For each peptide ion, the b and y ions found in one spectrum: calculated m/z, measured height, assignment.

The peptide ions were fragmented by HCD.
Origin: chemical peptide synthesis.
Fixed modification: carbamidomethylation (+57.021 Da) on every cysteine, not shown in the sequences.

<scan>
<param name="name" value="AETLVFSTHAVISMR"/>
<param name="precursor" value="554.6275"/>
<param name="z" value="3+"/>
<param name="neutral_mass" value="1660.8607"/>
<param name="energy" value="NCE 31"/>
<ions>
<p mz="175.119" intensity="212" ion="y1"/>
<p mz="201.087" intensity="592" ion="b2"/>
<p mz="302.135" intensity="258" ion="b3"/>
<p mz="306.159" intensity="40" ion="y2"/>
<p mz="393.191" intensity="164" ion="y3"/>
<p mz="407.224" intensity="249" ion="y7^2+"/>
<p mz="457.747" intensity="176" ion="y8^2+"/>
<p mz="501.263" intensity="327" ion="y9^2+"/>
<p mz="506.276" intensity="188" ion="y4"/>
<p mz="574.798" intensity="999" ion="y10^2+"/>
<p mz="605.344" intensity="315" ion="y5"/>
<p mz="624.332" intensity="884" ion="y11^2+"/>
<p mz="676.381" intensity="418" ion="y6"/>
<p mz="680.874" intensity="284" ion="y12^2+"/>
<p mz="731.398" intensity="419" ion="y13^2+"/>
<p mz="813.440" intensity="260" ion="y7"/>
<p mz="914.488" intensity="123" ion="y8"/>
<p mz="1001.520" intensity="306" ion="y9"/>
<p mz="1148.588" intensity="316" ion="y10"/>
<p mz="1247.656" intensity="110" ion="y11"/>
</ions>
</scan>

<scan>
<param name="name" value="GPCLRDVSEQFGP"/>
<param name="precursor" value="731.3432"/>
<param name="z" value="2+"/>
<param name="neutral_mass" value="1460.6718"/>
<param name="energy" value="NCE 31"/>
<ions>
<p mz="116.071" intensity="717" ion="y1"/>
<p mz="155.081" intensity="30" ion="b2"/>
<p mz="173.092" intensity="999" ion="y2"/>
<p mz="315.112" intensity="75" ion="b3"/>
<p mz="320.160" intensity="255" ion="y3"/>
<p mz="448.219" intensity="41" ion="y4"/>
<p mz="507.737" intensity="92" ion="b9^2+"/>
<p mz="571.767" intensity="237" ion="b10^2+"/>
<p mz="584.297" intensity="95" ion="b5"/>
<p mz="645.301" intensity="79" ion="b11^2+"/>
<p mz="673.812" intensity="28" ion="b12^2+"/>
<p mz="699.324" intensity="108" ion="b6"/>
<p mz="798.393" intensity="224" ion="b7"/>
<p mz="885.425" intensity="139" ion="b8"/>
<p mz="1014.467" intensity="421" ion="b9"/>
<p mz="1142.526" intensity="718" ion="b10"/>
<p mz="1147.574" intensity="161" ion="y10"/>
<p mz="1289.594" intensity="378" ion="b11"/>
<p mz="1346.616" intensity="243" ion="b12"/>
</ions>
</scan>

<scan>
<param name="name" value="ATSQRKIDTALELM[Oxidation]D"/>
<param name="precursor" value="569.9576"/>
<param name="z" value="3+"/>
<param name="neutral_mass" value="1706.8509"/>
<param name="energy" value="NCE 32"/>
<ions>
<p mz="134.045" intensity="186" ion="y1"/>
<p mz="173.092" intensity="138" ion="b2"/>
<p mz="281.080" intensity="340" ion="y2"/>
<p mz="393.235" intensity="61" ion="b7^2+"/>
<p mz="394.164" intensity="57" ion="y3"/>
<p mz="450.749" intensity="144" ion="b8^2+"/>
<p mz="501.272" intensity="56" ion="b9^2+"/>
<p mz="536.791" intensity="217" ion="b10^2+"/>
<p mz="544.284" intensity="39" ion="b5"/>
<p mz="593.333" intensity="310" ion="b11^2+"/>
<p mz="657.854" intensity="999" ion="b12^2+"/>
<p mz="672.379" intensity="52" ion="b6"/>
<p mz="714.396" intensity="384" ion="b13^2+"/>
<p mz="785.463" intensity="57" ion="b7"/>
<p mz="787.914" intensity="22" ion="b14^2+"/>
<p mz="900.490" intensity="87" ion="b8"/>
<p mz="1001.537" intensity="17" ion="b9"/>
<p mz="1072.575" intensity="34" ion="b10"/>
<p mz="1185.659" intensity="17" ion="b11"/>
<p mz="1314.701" intensity="17" ion="b12"/>
</ions>
</scan>

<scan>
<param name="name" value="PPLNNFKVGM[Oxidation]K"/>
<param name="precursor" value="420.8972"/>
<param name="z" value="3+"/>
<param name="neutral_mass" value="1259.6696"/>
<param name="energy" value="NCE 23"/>
<ions>
<p mz="147.113" intensity="30" ion="y1"/>
<p mz="225.623" intensity="11" ion="y4^2+"/>
<p mz="289.670" intensity="7" ion="y5^2+"/>
<p mz="351.170" intensity="51" ion="y3"/>
<p mz="363.204" intensity="12" ion="y6^2+"/>
<p mz="406.227" intensity="30" ion="b7^2+"/>
<p mz="420.226" intensity="30" ion="y7^2+"/>
<p mz="422.240" intensity="10" ion="b4"/>
<p mz="450.238" intensity="166" ion="y4"/>
<p mz="455.761" intensity="14" ion="b8^2+"/>
<p mz="477.247" intensity="45" ion="y8^2+"/>
<p mz="484.272" intensity="11" ion="b9^2+"/>
<p mz="533.789" intensity="105" ion="y9^2+"/>
<p mz="536.283" intensity="94" ion="b5"/>
<p mz="578.333" intensity="45" ion="y5"/>
<p mz="582.316" intensity="999" ion="y10^2+"/>
<p mz="683.351" intensity="74" ion="b6"/>
<p mz="811.446" intensity="12" ion="b7"/>
<p mz="839.444" intensity="10" ion="y7"/>
<p mz="953.487" intensity="29" ion="y8"/>
</ions>
</scan>